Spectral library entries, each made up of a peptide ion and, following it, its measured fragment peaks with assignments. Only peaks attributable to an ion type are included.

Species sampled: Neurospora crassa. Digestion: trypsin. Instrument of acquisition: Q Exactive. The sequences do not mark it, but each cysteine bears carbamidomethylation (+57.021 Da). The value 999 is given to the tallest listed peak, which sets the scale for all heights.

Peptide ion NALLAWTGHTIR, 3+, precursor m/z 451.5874
- 110.072 (296) = immonium H
- 157.134 (252) = internal AL-CO
- 158.093 (872) = a2
- 159.092 (814) = immonium W
- 175.120 (999) = y1
- 185.129 (165) = internal AL
- 186.088 (341) = b2
- 195.088 (65) = internal GH
- 199.181 (621) = internal LL-CO
- 215.140 (67) = internal TI
- 227.176 (250) = internal LL
- 230.130 (185) = internal AW-CO
- 258.124 (140) = internal AW
- 263.659 (98) = y4 2+
- 282.145 (74) = b3-NH3
- 288.203 (101) = y2
- 292.170 (98) = y5 2+
- 296.135 (75) = internal TGH
- 298.213 (70) = internal ALL
- 299.172 (235) = b3
- 333.690 (82) = y6-H2O 2+
- 342.694 (109) = y6 2+
- 389.253 (214) = y3
- 427.221 (303) = y7-NH3 2+
- 435.734 (101) = y7 2+
- 471.253 (83) = y8 2+
- 526.312 (148) = y4
- 583.334 (606) = y5
- 684.381 (924) = y6
- 870.460 (339) = y7
- 941.498 (343) = y8
Conf.: 0.99

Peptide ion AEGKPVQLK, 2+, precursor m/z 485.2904
- 101.072 (66) = immonium Q
- 102.056 (140) = immonium E
- 129.103 (999) = y1-H2O
- 130.087 (137) = y1-NH3
- 147.113 (195) = y1
- 173.093 (359) = a2
- 201.087 (136) = b2
- 242.188 (13) = y2-H2O
- 260.197 (79) = y2
- 292.692 (51) = y5 2+
- 297.156 (43) = internal EGK-H2O
- 315.169 (14) = internal EGK
- 325.188 (413) = internal PVQ
- 370.247 (79) = y3-H2O
- 371.229 (98) = y3-NH3
- 388.256 (104) = y3
- 438.271 (125) = internal PVQL
- 440.766 (58) = y8-H2O 2+
- 487.325 (58) = y4
- 567.353 (13) = y5-NH3
- 584.378 (567) = y5
- 710.389 (19) = b7
- 769.496 (127) = y7
Conf.: 0.99

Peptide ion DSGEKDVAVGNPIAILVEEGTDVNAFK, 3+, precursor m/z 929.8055
- 120.081 (170) = immonium F
- 129.103 (225) = y1-H2O
- 130.087 (124) = y1-NH3
- 147.113 (218) = y1
- 157.134 (56) = internal IA-CO
- 171.113 (62) = internal VA
- 172.072 (102) = internal GN
- 183.150 (637) = internal PI-CO
- 185.129 (80) = internal IA
- 185.165 (118) = internal LV-CO
- 201.124 (86) = internal VE-CO
- 211.145 (267) = internal PI
- 213.160 (114) = internal LV
- 227.176 (67) = internal IL
- 229.119 (74) = internal VE
- 269.125 (56) = internal GNP
- 271.141 (84) = internal VGN
- 282.182 (471) = internal PIA
- 294.182 (311) = y2
- 298.213 (67) = internal IAI
- 333.156 (93) = internal NAF
- 365.220 (170) = y3
- 395.266 (101) = internal PIAI
- 451.218 (114) = b9 2+
- 462.235 (99) = y4-NH3
- 479.262 (400) = y4
- 536.750 (302) = b11 2+
- 578.331 (295) = y5
- 585.278 (403) = b12 2+
- 632.251 (99) = b6
- 641.819 (191) = b13 2+
- 668.826 (158) = b14-NH3 2+
- 677.340 (211) = b14 2+
- 693.358 (178) = y6
- 731.324 (187) = b7
- 794.408 (130) = y7
- 802.360 (381) = b8
- 851.427 (533) = y8
- 883.411 (68) = b9-H2O
- 901.428 (298) = b9
- 958.447 (170) = b10
- 962.459 (81) = y9-H2O
- 980.469 (263) = y9
- 1055.471 (146) = b11-NH3
- 1072.493 (999) = b11
- 1091.506 (96) = y10-H2O
- 1109.517 (287) = y10
- 1208.582 (293) = y11
- 1321.665 (141) = y12
Conf.: 0.99